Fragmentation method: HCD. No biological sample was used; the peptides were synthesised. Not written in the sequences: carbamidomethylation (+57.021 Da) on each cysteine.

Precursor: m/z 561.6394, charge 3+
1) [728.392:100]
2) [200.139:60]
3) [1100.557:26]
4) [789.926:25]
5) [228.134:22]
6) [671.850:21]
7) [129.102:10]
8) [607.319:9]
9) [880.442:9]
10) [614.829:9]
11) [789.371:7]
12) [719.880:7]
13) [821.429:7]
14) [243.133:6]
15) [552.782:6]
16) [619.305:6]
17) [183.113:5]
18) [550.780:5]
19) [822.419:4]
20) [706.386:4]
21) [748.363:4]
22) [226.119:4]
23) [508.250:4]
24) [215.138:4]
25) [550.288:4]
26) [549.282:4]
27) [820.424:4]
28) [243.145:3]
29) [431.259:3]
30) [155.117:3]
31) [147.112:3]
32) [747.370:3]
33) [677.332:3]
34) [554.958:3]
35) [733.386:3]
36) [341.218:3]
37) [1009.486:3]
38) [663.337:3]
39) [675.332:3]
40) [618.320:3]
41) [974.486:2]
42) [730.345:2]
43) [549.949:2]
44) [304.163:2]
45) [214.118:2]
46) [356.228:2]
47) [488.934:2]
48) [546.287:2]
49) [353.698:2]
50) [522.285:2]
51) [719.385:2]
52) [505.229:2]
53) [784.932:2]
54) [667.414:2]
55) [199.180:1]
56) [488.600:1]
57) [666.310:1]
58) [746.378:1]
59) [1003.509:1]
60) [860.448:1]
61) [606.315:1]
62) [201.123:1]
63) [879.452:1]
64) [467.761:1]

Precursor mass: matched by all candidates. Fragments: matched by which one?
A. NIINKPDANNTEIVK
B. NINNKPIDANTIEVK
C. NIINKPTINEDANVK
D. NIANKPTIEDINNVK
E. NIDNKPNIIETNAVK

Candidate C.

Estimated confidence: 99%
Peak annotations:
| m/z | ion |
|---|---|
| 147.112 | y1 +K |
| 431.259 | y4 +ANV |
| 546.287 | y5 +D |
| 675.332 | y6 +E |
| 789.371 | y7 +N |
| 1003.509 | y9 +TI |
| 1100.557 | y10 +P |
| 550.780 | y10++ |
| 614.829 | y11++ +K |
| 671.850 | y12++ +N |
| 728.392 | y13++ +I |
| 784.932 | y14++ +I |
| 228.134 | b2 +NI |
| 341.218 | b3 +I |
| 129.102 | y1-H2O |
| 606.315 | y11-NH3++ |
| 663.337 | y12-NH3++ |
| 719.385 | y13-H2O++ |
| 719.880 | y13-NH3++ |
| 618.320 | b11-NH3++ |
| 200.139 | a2 |
| 214.118 | int NV |
| 215.138 | int TI |
| 243.145 | int NK |
| 356.228 | int INK |